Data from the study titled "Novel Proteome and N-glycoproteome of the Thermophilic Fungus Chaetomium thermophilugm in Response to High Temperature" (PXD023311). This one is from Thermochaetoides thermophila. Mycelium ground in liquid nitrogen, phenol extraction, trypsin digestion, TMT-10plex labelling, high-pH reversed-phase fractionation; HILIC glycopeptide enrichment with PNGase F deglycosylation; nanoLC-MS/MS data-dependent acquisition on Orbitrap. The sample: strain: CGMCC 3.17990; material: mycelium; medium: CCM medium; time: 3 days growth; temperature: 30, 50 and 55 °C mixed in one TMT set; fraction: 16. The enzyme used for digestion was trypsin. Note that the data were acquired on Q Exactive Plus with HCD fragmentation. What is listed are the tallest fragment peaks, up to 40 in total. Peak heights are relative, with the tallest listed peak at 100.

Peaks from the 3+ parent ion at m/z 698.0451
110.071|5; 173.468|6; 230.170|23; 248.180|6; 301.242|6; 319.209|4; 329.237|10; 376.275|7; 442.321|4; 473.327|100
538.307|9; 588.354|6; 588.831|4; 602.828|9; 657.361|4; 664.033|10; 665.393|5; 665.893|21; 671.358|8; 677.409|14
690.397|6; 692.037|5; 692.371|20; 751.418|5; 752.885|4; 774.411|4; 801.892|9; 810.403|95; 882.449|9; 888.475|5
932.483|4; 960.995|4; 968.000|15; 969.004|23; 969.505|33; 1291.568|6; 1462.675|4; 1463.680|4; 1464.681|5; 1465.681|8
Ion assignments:
376.28: y1 +K(+229.16)
473.33: y2 +P
588.35: y3 +D
751.42: y4 +Y
888.48: y5 +H
882.45: y12++
329.24: b1 +(+229.16)-V
442.32: b2 +L
538.31: b7++
602.83: b8++ +E
671.36: b9++ +H
752.89: b10++ +Y
810.40: b11++ +D
801.89: b11-NH3++
301.24: a1
692.04: parent-H2O+++
692.37: parent-NH3+++
110.07: imm. H
230.17: cleaved tag
Proposed peptides:
#1 (+229.16)-VLQAYRDEHYDPK(+229.16) [almost certain]
Modifications: a TMT 6/10/11-plex tag on the N-terminus and a TMT 6/10/11-plex tag on K13
Formula: C89[13C]8H148N22[15N]2O27
Theoretical neutral mass: 2091.1155 Da
Cleavages seen: 8 of 12
Protein match: glutaryl-CoA dehydrogenase (ETF) (CTHT_0016680, G0S2B8)
Observed mass: 2091.113 Da